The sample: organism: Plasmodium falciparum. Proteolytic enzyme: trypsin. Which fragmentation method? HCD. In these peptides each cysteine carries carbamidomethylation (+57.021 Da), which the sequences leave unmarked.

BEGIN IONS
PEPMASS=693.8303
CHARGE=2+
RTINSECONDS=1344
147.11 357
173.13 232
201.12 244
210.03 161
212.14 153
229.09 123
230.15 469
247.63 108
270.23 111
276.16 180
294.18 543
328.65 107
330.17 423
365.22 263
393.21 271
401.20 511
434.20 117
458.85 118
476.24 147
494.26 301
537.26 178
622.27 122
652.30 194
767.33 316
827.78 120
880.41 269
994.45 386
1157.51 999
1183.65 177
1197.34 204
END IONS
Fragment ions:
147.11  y(1)
276.16  y(2)
537.26  y(4)
652.30  y(5)
767.33  y(6)
880.41  y(7)
994.45  y(8)
1157.51  y(9)
230.15  b(2)
393.21  b(3)
212.14  b(2)-H2O
365.22  a(3)
Suggested sequence: TKYNIDDNFEK
Probability: 0.99
Formula: C61H91N15O22
Monoisotopic mass: 1385.6463 Da
Precursor mass error: -0.2 ppm
Observed mass: 1385.646 Da